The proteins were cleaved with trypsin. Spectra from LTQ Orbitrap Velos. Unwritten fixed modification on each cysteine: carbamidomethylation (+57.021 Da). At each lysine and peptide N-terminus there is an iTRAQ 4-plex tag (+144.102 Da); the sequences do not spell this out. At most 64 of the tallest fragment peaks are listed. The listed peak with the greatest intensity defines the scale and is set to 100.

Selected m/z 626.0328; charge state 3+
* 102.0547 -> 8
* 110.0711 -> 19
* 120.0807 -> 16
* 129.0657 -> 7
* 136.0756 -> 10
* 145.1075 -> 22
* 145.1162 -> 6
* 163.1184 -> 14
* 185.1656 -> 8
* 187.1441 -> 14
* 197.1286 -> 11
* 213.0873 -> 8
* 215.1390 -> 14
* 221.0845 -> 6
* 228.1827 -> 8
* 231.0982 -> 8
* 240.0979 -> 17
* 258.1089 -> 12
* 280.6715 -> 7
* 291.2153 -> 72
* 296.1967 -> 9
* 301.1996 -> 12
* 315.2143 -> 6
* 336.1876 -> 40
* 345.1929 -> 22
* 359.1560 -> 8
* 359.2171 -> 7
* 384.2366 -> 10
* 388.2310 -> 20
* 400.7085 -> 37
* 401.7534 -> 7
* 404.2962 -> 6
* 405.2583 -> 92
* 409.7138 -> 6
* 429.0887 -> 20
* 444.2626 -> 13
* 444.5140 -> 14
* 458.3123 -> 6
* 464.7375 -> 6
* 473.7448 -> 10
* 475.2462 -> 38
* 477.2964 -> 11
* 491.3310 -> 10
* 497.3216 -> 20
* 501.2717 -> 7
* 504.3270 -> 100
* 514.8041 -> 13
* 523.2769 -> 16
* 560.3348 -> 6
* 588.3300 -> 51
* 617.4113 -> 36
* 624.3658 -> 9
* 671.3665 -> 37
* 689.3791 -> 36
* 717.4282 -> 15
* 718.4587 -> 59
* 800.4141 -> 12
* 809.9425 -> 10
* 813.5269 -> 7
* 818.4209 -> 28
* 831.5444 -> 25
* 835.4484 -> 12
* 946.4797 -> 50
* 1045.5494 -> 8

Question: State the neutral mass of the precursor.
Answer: 1875.077 Da, where the mass equals 3 times (m/z − 1.00728).

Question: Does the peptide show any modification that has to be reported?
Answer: No, none to report.

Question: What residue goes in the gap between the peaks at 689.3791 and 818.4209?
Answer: The difference is 129.0418, which corresponds to glutamate (E), residue mass 129.0426.

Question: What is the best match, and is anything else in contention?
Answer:
#1 VACITEQVLTLVNK [99%]

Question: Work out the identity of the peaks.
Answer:
- 102.0547: imm E
- 187.1441: internal-IT-CO
- 197.1286: internal-IT-H2O
- 213.0873: internal-TE-H2O
- 215.1390: internal-IT
- 231.0982: internal-TE
- 240.0979: internal-EQ-H2O
- 258.1089: internal-EQ
- 291.2153: y1
- 315.2143: b2
- 359.1560: internal-TEQ
- 388.2310: y2-NH3
- 405.2583: y2
- 475.2462: b3
- 504.3270: y3
- 560.3348: a4
- 588.3300: b4
- 617.4113: y4
- 671.3665: b5-H2O
- 689.3791: b5
- 718.4587: y5
- 800.4141: b6-H2O
- 813.5269: y6-H2O
- 818.4209: b6
- 831.5444: y6
- 946.4797: b7
- 1045.5494: b8